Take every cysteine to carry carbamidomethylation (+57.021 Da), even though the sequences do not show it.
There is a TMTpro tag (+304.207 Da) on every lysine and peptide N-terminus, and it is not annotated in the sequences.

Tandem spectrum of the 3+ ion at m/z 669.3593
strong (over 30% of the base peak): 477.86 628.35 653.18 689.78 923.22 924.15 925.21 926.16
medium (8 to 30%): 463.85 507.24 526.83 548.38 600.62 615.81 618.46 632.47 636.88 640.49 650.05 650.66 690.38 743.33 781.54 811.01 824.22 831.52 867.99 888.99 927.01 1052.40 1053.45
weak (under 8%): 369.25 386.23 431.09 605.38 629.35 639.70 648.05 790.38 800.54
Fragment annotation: 386.23 (y3 +NPR), 628.35 (y5 +IE), 743.33 (y6 +D), 1052.40 (y9 +PPD), 526.83 (y9^2+), 632.47 (b6^2+), 689.78 (b7^2+ +D), 811.01 (b9^2+ +IE), 867.99 (b10^2+ +N), 477.86 (b3^2+ or y8^2+), 629.35 (y5 isotope), 1053.45 (y9 isotope)
Sequences that fit:
  KGCPPDDIENPR [99%]
Monoisotopic mass: 2005.0548 Da
Matched intensity: 30%
Precursor neutral mass: 2005.056 Da
Residues the ladder does not order: K1-C3, P4-D6, I8-E9, P11-R12

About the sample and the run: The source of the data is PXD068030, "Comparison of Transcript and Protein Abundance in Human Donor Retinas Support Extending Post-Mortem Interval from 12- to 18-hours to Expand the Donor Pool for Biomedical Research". Sample origin: Homo sapiens. Conditions of this sample: material: retina (macular punch inferior to fovea); mixed in multiplex: post-mortem interval 12 h and 18 h, 7 donors; fraction: high pH fraction 23% acetonitrile. Digest: trypsin. Instrument used: Orbitrap Eclipse. Fragmentation used: CID. Fragment m/z values are accurate only to about 0.5.